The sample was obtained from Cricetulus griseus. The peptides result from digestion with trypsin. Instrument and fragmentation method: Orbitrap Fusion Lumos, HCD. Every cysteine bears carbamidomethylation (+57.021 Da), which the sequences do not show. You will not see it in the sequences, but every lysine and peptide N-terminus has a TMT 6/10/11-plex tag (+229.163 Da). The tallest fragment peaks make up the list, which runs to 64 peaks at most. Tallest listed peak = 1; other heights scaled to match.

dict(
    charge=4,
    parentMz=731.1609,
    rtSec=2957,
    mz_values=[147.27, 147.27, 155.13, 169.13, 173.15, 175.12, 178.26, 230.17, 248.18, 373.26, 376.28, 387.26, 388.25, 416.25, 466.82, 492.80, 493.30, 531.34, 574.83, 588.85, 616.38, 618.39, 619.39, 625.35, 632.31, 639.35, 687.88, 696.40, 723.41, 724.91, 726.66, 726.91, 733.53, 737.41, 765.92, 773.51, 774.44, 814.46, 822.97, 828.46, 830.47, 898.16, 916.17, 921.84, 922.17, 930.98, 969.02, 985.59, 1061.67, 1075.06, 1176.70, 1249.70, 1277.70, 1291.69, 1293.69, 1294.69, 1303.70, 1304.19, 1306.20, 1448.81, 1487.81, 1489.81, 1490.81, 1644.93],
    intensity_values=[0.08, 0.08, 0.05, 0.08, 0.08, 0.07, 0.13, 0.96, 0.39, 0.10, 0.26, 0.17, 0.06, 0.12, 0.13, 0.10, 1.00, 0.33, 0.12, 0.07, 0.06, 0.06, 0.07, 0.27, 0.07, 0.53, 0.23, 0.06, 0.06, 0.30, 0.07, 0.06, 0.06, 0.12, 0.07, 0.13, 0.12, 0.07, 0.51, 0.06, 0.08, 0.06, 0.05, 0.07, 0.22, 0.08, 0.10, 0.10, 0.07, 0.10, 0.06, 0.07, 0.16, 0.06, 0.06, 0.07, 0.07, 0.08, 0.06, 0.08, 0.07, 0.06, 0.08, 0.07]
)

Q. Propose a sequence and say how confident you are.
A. WKPDYEPVGNTDEAQKK
Est. probability: 99%

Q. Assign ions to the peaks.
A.
mz,ion
376.28,y1
733.53,y2
466.82,y4++
1061.67,y5
531.34,y5++
1176.70,y6
588.85,y6++
696.40,y8++
1448.81,y9
724.91,y9++
774.44,y10++
1644.93,y11
822.97,y11++
969.02,y13++
1075.06,y15++
416.25,b1
773.51,b2
387.26,b2++
985.59,b4
493.30,b4++
574.83,b5++
1277.70,b6
639.35,b6++
687.88,b7++
737.41,b8++
765.92,b9++
930.98,b12++
814.46,y11-NH3++
388.25,a1
1249.70,a6
726.66,p-H2O++++
726.91,p-NH3++++
230.17,tag ion

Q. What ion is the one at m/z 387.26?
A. For m/z 387.26, the assignment is b2++: the first 2 residues (WK), charge 2+.